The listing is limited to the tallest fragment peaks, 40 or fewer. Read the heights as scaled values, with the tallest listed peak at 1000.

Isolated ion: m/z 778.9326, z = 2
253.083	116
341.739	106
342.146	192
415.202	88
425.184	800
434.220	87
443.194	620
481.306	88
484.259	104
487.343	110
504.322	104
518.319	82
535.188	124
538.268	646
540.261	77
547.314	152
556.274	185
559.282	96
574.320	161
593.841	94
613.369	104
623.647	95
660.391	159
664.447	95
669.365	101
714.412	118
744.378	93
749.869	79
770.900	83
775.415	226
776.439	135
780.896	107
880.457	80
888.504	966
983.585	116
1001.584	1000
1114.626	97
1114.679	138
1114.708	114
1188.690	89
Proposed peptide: NNVDLILATPPFSR
Match probability: 0.75
What each peak is:
mz,ion
425.184,b4-H2O
443.194,b4
538.268,b5-H2O
556.274,b5
669.365,b6
775.415,y7
888.504,y8
983.585,y9-H2O
1001.584,y9
1114.679,y10

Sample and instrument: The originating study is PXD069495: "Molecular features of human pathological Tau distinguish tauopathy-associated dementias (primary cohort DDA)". Taxon: Homo sapiens. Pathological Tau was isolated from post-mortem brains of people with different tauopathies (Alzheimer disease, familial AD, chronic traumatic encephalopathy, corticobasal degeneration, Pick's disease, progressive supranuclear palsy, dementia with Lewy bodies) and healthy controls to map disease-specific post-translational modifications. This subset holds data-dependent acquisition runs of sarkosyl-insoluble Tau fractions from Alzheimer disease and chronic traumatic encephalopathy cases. Recorded for this sample: material: cerebral cortex; clinical group: chronic traumatic encephalopathy; extract: sarkosyl-insoluble fraction. Proteins were proteolysed with trypsin. Mass spectrometer used: timsTOF Pro.